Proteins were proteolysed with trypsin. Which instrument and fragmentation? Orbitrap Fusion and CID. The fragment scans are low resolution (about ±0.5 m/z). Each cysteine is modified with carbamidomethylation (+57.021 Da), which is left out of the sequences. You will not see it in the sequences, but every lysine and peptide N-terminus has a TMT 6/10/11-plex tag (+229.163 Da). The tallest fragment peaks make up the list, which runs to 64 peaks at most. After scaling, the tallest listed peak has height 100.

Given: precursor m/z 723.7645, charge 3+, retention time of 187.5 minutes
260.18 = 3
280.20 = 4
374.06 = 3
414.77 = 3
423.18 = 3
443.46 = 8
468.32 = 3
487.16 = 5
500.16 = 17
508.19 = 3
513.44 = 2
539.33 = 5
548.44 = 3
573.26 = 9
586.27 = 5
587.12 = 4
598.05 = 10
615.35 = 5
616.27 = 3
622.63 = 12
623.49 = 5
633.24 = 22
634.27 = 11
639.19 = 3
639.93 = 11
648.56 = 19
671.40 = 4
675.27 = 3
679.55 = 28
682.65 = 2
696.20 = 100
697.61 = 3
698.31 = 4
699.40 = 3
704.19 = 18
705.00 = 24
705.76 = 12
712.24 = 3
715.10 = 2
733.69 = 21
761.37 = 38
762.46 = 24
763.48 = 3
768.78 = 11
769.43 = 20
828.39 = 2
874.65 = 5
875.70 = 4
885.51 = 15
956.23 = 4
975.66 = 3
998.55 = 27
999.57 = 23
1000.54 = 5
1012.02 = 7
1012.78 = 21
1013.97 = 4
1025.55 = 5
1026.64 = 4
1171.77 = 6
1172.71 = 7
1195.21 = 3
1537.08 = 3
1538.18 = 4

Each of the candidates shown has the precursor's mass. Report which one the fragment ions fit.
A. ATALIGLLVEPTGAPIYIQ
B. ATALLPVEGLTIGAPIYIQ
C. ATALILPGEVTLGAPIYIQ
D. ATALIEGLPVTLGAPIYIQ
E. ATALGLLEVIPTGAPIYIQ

D, that is, ATALIEGLPVTLGAPIYIQ.

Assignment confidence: very high
Ion assignments: 260.18 y2; 423.18 y3; 539.33 b9-H2O++; 548.44 b9++; 586.27 b4; 598.05 b10++; 615.35 y5-H2O; 633.24 y5; 634.27 y5 M+1; 648.56 b11++; 696.20 b12-H2O++; 705.00 b12++; 733.69 b13++; 761.37 y7; 762.46 y7 M+1; 769.43 b14++; 828.39 b6; 885.51 b7; 998.55 b8; 1012.02 b18++